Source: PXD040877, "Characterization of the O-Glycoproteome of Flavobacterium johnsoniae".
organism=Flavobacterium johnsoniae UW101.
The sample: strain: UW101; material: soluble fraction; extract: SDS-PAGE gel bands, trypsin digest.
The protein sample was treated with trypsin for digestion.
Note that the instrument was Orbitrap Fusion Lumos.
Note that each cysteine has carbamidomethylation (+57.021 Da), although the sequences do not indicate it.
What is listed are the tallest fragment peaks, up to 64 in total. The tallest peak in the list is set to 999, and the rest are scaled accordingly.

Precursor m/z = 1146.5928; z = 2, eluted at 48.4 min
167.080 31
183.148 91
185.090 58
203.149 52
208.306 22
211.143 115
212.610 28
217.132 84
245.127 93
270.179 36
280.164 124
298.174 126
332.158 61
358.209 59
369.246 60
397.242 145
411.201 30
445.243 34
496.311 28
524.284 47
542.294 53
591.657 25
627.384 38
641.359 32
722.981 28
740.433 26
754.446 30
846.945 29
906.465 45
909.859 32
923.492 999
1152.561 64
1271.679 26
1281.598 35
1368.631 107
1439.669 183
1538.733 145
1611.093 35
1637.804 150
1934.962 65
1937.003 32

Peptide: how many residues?
20 residues.

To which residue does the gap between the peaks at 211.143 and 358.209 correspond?
Spacing 147.066 -> phenylalanine (F), residue mass 147.068.

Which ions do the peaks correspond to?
[(167.080, "int(PS-H2O)"), (183.148, "a2"), (185.090, "int(PS)"), (203.149, "y1"), (211.143, "b2"), (217.132, "int(PF-CO)"), (245.127, "int(PF)"), (270.179, "int(VVA)"), (280.164, "int(PSI-H2O)"), (298.174, "int(PSI)"), (332.158, "int(FPS)"), (358.209, "b3"), (397.242, "int(PSIV)"), (445.243, "int(FPSI)"), (496.311, "int(PSIVV)"), (524.284, "b5-H2O"), (542.294, "b5"), (641.359, "int(PFPSIV)"), (754.446, "b7"), (906.465, "y7-NH3"), (923.492, "y7"), (1152.561, "y9"), (1281.598, "y10"), (1368.631, "y11"), (1439.669, "y12"), (1538.733, "y13"), (1637.804, "y14"), (1934.962, "y17")]

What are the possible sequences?
LPFPSIVVASENDPYALFER[Dimethyl]
Chance of being right: 0.90

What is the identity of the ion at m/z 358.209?
The peak at m/z 358.209 is assigned to b3, which represents the first 3 residues (LPF), charge 1+.

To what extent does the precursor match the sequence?
The theoretical m/z is 1146.5992, which gives an error of -5.6 ppm.

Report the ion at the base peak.
m/z 923.492, ion y7, the last 7 residues (PYALFER), charge 1+.

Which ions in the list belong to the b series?
b2, b3, b5 and b7.